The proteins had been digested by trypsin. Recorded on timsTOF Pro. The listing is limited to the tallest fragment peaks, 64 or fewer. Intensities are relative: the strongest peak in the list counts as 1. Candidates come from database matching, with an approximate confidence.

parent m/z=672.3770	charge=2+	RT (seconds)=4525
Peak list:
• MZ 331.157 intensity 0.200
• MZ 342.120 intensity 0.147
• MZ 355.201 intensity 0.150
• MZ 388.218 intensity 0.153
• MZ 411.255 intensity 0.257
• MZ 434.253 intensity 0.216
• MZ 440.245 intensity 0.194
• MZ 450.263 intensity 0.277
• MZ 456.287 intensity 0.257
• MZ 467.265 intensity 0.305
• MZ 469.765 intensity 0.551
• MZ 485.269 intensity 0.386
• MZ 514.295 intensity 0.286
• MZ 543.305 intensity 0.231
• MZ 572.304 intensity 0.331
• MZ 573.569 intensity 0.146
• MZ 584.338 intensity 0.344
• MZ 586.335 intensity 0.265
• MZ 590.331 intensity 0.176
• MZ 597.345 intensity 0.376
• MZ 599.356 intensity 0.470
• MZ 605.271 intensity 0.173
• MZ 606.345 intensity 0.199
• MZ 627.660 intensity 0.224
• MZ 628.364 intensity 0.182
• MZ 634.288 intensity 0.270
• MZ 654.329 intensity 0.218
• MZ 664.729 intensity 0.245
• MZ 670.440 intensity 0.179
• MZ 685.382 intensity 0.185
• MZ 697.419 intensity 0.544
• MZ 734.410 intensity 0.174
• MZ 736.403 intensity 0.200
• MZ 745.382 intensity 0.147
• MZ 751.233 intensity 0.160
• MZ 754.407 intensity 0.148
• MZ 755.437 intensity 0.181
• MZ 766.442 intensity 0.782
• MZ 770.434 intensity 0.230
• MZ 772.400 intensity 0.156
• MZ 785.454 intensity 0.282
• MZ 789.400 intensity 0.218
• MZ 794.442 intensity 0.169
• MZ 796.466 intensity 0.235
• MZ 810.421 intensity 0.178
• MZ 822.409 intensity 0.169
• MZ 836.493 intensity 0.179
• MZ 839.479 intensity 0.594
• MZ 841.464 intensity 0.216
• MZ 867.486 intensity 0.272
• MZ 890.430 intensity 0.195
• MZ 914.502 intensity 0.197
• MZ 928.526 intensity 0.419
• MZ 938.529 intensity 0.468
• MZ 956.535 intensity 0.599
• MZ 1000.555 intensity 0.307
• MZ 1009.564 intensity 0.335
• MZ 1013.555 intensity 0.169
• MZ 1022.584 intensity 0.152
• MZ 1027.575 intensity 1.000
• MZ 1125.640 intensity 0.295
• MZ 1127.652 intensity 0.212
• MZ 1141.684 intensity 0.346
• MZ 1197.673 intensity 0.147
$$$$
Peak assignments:
388.218: y4
456.287: b5
584.338: b7 +GA
697.419: b8 +L
956.535: b11 +STA
1027.575: b12 +A
1197.673: b14 +VA
766.442: b9-H2O
867.486: b10-H2O
938.529: b11-H2O
1009.564: b12-H2O
331.157: internal STAA
Suggested sequence: VSGVLGALSTAAVAQ (0.90)
Modified residues: none
Calculated monoisotopic mass: 1342.7456 Da
Precursor mass error: -4.6 ppm
Matched intensity: 29%
Cleavages seen: 6 of 14
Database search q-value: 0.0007
Measured neutral mass: 1342.739 Da
Residues whose order the peaks leave open: V1-L5, G6-A7, S9-A11, V13-A14